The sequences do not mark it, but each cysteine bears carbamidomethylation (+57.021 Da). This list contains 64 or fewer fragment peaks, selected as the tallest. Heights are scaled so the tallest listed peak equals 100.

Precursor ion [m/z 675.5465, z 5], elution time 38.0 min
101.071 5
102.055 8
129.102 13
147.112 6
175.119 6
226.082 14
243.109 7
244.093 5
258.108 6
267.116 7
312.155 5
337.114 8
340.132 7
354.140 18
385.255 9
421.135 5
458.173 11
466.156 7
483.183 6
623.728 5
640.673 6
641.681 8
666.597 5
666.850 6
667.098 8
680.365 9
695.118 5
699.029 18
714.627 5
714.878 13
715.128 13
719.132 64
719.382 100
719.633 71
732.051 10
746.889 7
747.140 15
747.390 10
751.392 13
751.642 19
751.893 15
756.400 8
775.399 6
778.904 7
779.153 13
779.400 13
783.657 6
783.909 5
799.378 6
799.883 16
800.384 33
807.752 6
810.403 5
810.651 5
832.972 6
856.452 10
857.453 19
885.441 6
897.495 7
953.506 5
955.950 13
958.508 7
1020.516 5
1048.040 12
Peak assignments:
ion	m/z
y1	175.119
y3	385.255
y6	756.400
y7	885.441
y14++	832.972
y15++	897.495
y16+++	641.681
y18++	1048.040
y18+++	699.029
y19+++	732.051
y25+++	958.508
b2	244.093
y16-NH3++	953.506
b2-H2O	226.082
b3-H2O	354.140
b4-H2O	483.183
a1	102.055
imm. Q	101.071
Suggested sequence: ENQEPLRSPEVGDEEALRPLTKENQEPLR [high, 90%]
Elemental formula: C142H233N43O52
Precursor mass error: +1.5 ppm
Bond coverage: 11 of 28
Protein: Nestin (NES, P48681)
Observed mass: 3372.696 Da

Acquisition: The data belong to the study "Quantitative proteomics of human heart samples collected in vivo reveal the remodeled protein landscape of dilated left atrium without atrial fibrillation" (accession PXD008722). Origin (species): Homo sapiens. Conditions of this sample: material: right atrium biopsy; clinical group: mitral valve regurgitation; fraction: 10. Proteolysis was carried out with trypsin. Precursors were fragmented using HCD; instrument: Q Exactive.